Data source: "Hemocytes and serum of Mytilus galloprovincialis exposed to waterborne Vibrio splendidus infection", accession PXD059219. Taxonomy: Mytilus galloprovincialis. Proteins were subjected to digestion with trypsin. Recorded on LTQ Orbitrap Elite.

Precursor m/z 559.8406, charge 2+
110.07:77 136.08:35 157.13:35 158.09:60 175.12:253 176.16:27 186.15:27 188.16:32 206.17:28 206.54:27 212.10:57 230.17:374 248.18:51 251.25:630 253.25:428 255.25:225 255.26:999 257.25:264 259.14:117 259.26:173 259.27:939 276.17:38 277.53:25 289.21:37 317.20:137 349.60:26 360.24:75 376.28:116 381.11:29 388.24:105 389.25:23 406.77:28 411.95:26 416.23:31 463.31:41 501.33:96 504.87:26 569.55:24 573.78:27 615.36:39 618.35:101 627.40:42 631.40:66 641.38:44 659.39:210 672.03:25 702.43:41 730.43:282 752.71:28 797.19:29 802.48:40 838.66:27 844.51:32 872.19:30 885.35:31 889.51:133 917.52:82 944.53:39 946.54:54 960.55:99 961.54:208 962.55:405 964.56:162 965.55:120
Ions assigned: 230.17: cleaved tag | 730.43: b6+ | 175.12: y1+ | 659.39: b5+ | 317.20: b1+ | 259.14: y2-NH3+ | 388.24: b2+ | 618.35: y6+ | 501.33: b3+ | 360.24: a2+ | 631.40: a5+ | 158.09: y1-NH3+ | 641.38: b5-H2O+ | 702.43: a6+ | 802.48: y8+ | 276.17: y2+ | 289.21: a1+ | 389.25: y3+
Ranking:
* (tmt)-SAIGTALTR [0.99]
Modified residues: a TMT 6/10/11-plex tag on the N-terminus | Calculated monoisotopic mass: 1117.6658 Da | Mass error: +0.7 ppm | Matched intensity: 26% | Protein: Uncharacterized protein (MGAL_10B039472, A0A8B6GFF5) | Observed mass: 1117.667 Da | Stretches of unproven order: G4-T5